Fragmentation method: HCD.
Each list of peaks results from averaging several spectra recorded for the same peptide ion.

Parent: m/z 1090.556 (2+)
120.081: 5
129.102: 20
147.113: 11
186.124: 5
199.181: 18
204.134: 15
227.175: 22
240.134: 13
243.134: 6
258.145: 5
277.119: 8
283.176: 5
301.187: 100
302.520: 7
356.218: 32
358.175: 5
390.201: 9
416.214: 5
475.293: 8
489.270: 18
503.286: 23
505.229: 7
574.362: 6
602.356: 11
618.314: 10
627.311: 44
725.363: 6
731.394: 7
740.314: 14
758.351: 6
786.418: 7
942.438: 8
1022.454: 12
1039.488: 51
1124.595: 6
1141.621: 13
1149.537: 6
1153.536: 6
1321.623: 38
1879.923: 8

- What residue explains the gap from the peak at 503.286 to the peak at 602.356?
  For a gap of 99.070, the match is valine (V), with residue mass 99.068.

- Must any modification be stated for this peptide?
  The answer is no.

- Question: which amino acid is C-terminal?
  That is lysine (K).

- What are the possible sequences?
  {"IIEFVEKPANPPSMPNDPGK": 0.99}

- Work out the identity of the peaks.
  120.081: Imm-F, 129.102: y1-H2O, 147.113: y1, 186.124: y2-H2O, 199.181: a2, 204.134: y2, 227.175: b2, 240.134: int EK-H2O, 243.134: int IE, 258.145: int EK, 277.119: int EF, 283.176: y3-H2O, 301.187: y3, 356.218: b3, 390.201: int IEF, 416.214: y4, 475.293: a4, 489.270: int IEFV, 503.286: b4, 505.229: int EFVE, 574.362: a5, 602.356: b5, 627.311: y6, 725.363: y14 2+, 731.394: b6, 758.351: y7, 942.438: y9, 1022.454: y10-NH3, 1039.488: y10, 1124.595: b10-NH3, 1141.621: b10, 1153.536: y11, 1321.623: y13, 1879.923: b17

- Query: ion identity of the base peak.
  m/z 301.187 corresponds to y3, i.e. the last 3 residues (PGK), charge 1+.